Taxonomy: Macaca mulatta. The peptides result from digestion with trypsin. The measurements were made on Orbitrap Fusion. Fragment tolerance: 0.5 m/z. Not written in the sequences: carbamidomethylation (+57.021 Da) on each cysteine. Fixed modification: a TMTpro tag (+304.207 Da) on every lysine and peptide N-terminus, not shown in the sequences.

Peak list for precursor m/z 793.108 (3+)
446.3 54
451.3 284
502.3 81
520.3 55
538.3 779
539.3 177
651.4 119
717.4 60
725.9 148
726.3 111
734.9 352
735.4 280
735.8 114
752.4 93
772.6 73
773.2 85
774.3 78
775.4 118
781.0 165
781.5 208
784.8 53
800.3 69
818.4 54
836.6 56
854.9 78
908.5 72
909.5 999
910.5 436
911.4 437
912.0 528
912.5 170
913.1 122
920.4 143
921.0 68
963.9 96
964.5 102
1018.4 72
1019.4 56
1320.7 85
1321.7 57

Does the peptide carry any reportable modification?
Yes. Reportable: oxidation on M11.

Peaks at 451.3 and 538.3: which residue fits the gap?
A residue mass of 87.0, that of serine (S), matches the observed gap of 87.0.

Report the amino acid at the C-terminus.
Lysine, symbol K.

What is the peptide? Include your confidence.
QIYTVPWQGTM[Oxidation]TLSK 0.99

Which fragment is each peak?
451.3 y1; 538.3 y2; 539.3 y2 isotope; 651.4 y3; 725.9 y10-H2O(2+); 734.9 y10(2+); 752.4 y4; 775.4 y11-H2O(2+); 854.9 b12-H2O(2+); 909.5 b5; 910.5 b5 isotope; 912.0 b13-H2O(2+); 920.4 b13(2+); 963.9 b14(2+) or y14-H2O(2+); 1320.7 b8; 1321.7 b8 isotope

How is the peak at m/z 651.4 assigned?
The peak at m/z 651.4 comes from y3, that is, the last 3 residues (LSK), charge 1+.

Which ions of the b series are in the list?
b5, b8 and b13.

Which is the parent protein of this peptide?
Cystatin-C (CST3, O19092), residues 126 to 140; it is shared, with other genes numbering 1.